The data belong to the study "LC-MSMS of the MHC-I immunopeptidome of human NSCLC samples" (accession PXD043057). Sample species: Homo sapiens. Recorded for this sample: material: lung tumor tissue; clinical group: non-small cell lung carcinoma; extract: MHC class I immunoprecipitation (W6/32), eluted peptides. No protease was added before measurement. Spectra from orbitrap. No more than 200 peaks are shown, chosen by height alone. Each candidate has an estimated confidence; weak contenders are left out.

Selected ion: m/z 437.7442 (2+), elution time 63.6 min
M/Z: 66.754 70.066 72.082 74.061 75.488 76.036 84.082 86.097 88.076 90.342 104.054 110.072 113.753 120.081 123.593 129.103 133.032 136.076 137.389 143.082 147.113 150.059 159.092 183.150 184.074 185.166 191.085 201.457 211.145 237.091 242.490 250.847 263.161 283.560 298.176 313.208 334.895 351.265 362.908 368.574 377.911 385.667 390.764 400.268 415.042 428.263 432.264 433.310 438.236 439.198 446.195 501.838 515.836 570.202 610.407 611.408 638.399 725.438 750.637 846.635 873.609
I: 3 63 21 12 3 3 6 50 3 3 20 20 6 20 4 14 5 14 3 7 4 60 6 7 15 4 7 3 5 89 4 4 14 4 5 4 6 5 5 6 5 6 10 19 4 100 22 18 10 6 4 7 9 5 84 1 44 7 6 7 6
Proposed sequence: RTGIPISM
Assignment confidence: fairly high
Theoretical neutral mass: 873.4742 Da; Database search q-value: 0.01; From protein: F-box only protein 21 (FBXO21, O94952); Residues: 297-304; Observed mass: 873.474 Da; Residues the ladder does not order: R1-I4
Ion assignments: 150.059 is y1, 237.091 is y2, 428.263 is b4, 263.161 is b5++, 638.399 is b6, 725.438 is b7, 400.268 is a4, 610.407 is a6, 183.150 is int IP-CO, 211.145 is int IP, 298.176 is int PIS, 70.066 is imm P, 74.061 is imm T, 86.097 is imm L/I, 104.054 is imm M, 611.408 is a6 M+1